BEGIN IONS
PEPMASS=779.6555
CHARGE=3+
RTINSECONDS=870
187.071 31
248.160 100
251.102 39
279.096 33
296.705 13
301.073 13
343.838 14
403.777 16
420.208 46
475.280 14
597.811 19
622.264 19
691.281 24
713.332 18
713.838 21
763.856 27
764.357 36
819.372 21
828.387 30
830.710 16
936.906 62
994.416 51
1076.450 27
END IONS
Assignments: 248.160 y2 +TK, 420.208 y4 +GD, 622.264 y6 +SD, 713.332 y13 2+, 763.856 y14 2+ +T, 936.906 y17 2+ +GC(cam)E, 994.416 y18 2+ +D, 187.071 b2 +AD, 819.372 y15-H2O 2+, 251.102 internal DY-CO, 279.096 internal DY, 713.838 y13 2+ M+1, 764.357 y14 2+ M+1
Putative peptide: ADYDGC(cam)ETSRPTQSFSDGDTK
P(correct): 0.90
Other candidates: none close
Modified residues: carbamidomethylation on C6
Monoisotopic mass: 2335.9499 Da
Precursor error: -2.2 ppm
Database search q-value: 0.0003
Observed mass: 2335.945 Da
Order taken from the database: A1-D2, G5-E7, S9-F15, S16-D17, G18-D19, T20-K21

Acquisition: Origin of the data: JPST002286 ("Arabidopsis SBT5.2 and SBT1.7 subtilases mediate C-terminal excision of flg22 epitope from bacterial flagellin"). Recorded for this sample: organism: Arabidopsis thaliana; strain: Columbia; material: native 2D gel piece of submerged culture medium; genotype: wild type; medium: B5 liquid medium with 1% sucrose; extract: in-gel Lys-C/trypsin digest. The peptides result from digestion with trypsin. Acquisition details: instrument Q Exactive, fragmentation HCD.